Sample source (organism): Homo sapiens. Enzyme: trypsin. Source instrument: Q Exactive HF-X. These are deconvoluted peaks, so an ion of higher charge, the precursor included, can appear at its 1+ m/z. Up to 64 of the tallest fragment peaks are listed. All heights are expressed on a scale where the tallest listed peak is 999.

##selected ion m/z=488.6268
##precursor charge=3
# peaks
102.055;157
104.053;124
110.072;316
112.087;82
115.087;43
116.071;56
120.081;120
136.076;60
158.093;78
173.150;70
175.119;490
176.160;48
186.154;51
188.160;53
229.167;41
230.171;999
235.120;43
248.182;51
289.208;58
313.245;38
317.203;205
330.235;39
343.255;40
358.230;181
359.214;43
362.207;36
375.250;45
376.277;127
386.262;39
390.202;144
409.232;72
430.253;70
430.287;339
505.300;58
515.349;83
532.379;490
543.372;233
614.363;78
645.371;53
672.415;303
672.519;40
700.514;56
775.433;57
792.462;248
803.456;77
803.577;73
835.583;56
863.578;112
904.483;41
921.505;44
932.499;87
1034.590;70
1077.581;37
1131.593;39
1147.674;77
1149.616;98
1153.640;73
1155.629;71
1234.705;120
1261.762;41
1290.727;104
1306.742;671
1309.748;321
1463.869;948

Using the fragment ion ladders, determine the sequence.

Precursor record: m/z 488.6268 | charge 3+ | neutral mass 1462.859 Da.

Take water plus a proton (19.018) as the start and read the y series from the C-terminus:
y1 175.119: +156.101 = R
y2 532.379: +357.260 = K(+229.16)
y4 792.462: +260.083 = a gap (could be E + M, in either order)
y5 921.505: +129.043 = E
y6 1034.590: +113.085 = L/I
y7 1147.674: +113.084 = L/I
Mass difference, last y ion to MH+: 316.19 = S with the terminal +229.16

b series (read from the N-terminus; start 1.007, a proton):
b1 317.203: +316.196 = S with the terminal +229.16
b2 430.287: +113.084 = L/I
b3 543.372: +113.085 = L/I
b4 672.415: +129.043 = E
b5 803.456: +131.041 = M
b6 932.499: +129.043 = E
(MH+ - H2O) less the final b ion: 513.36 = a gap (could be K(+229.16) + R, in either order)

The peptide that matches is (+229.16)-SLLEMEK(+229.16)R, with a calculated mass of 1462.858 Da. The masses do not tell L from I, so that choice is not read from the ladders.

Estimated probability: 99%
Peak identities: 230.171 (tag ion) | 1463.869 (parent) | 175.119 (y1) | 532.379 (y2) | 430.287 (b2) | 672.415 (b4) | 792.462 (y4) | 543.372 (b3) | 317.203 (b1) | 102.055 (Imm-E) | 104.053 (Imm-M) | 932.499 (b6) | 515.349 (y2-NH3) | 112.087 (Imm-R-NH3) | 158.093 (y1-NH3) | 1147.674 (y7) | 803.456 (b5) | 1034.590 (y6) | 289.208 (a1) | 775.433 (y4-NH3) | 921.505 (y5) | 904.483 (y5-NH3)